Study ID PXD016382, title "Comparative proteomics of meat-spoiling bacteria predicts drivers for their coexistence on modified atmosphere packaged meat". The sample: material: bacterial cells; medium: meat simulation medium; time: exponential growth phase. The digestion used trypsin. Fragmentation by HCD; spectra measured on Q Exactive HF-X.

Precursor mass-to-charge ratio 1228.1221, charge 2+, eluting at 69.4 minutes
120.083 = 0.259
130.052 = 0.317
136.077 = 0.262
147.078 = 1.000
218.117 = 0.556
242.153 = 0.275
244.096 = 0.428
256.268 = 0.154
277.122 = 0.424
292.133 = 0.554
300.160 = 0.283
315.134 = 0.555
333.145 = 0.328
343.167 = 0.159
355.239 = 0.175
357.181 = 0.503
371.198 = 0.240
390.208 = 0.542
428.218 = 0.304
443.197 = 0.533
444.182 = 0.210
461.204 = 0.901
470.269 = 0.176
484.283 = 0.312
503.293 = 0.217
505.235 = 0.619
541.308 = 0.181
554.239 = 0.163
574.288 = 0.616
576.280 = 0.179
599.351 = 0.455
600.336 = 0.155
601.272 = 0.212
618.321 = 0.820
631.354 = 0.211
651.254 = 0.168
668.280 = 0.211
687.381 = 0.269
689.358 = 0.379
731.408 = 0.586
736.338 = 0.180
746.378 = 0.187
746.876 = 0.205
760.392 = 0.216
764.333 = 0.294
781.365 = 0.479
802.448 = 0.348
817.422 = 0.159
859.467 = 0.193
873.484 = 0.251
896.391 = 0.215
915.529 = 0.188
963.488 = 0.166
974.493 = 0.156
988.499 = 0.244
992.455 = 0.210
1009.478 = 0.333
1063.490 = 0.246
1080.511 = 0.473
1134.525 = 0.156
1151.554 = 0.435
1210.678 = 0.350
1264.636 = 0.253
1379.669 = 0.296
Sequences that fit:
* YQFDNIDLAAIDIFELLQDAQ [99%]
Molecular formula: C112H167N25O37
Theoretical neutral mass: 2454.1955 Da
Mass error: +13.9 ppm
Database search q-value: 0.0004
Taxon: Brochothrix thermosphacta
Observed mass: 2454.230 Da
Peak annotations:
ion	m/z
y1	147.078
y2	218.117
y3	333.145
y4	461.204
y5	574.288
y6	687.381
y8	963.488
b2	292.133
b5	668.280
b6	781.365
b7	896.391
b8	1009.478
b9	1080.511
b10	1151.554
b11	1264.636
b12	1379.669
y1-NH3	130.052
y3-H2O	315.134
y4-H2O	443.197
y4-NH3	444.182
b5-NH3	651.254
b6-NH3	764.333
b8-NH3	992.455
b9-NH3	1063.490
b10-NH3	1134.525
internal LQ	242.153
internal QD	244.096
internal FE	277.122
internal DLA	300.160
internal DNI	343.167
internal LLQ	355.239
internal LQD	357.181
internal DLAA	371.198
internal IFE	390.208
internal LQDA	428.218
internal LLQD	470.269
internal ELLQ	484.283
internal IFEL	503.293
internal DIFE	505.235
Imm-F	120.083
Imm-Y	136.077